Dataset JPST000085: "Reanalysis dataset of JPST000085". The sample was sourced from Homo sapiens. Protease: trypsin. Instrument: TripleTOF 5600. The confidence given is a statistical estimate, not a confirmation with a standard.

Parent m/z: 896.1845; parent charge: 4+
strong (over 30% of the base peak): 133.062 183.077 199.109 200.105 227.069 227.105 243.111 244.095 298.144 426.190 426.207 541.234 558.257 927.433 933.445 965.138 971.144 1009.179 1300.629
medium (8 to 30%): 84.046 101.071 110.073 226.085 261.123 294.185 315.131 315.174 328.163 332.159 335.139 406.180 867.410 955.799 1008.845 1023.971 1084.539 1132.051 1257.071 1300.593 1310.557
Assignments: 133.062 = y1 +N, 261.123 = y2 +Q, 332.159 = y3 +A, 558.257 = y5 +PE, 200.105 = b2 +AQ, 328.163 = b3 +Q, 1257.071 = b22++, 1300.593 = b23++ +S, 867.410 = b23+++, 933.445 = b25+++ +PT, 971.144 = b26+++ +L, 1008.845 = b27+++ +L, 243.111 = y2-H2O, 244.095 = y2-NH3, 315.131 = y3-NH3, 541.234 = y5-NH3, 183.077 = b2-NH3, 199.109 = internal PT, 227.105 = internal PE, 298.144 = internal PEA, 84.046 = immonium E-H2O, 101.071 = immonium Q, 110.073 = immonium H, 1009.179 = b27+++ iso1
Assignment: AQQGPSAQGKPTYFREEEEEIHSPTLLPEAQN (probable, 90%)
Monoisotopic mass: 3580.7070 Da
Precursor mass error: +0.5 ppm
Matched intensity: 71%
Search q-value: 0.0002
Observed mass: 3580.709 Da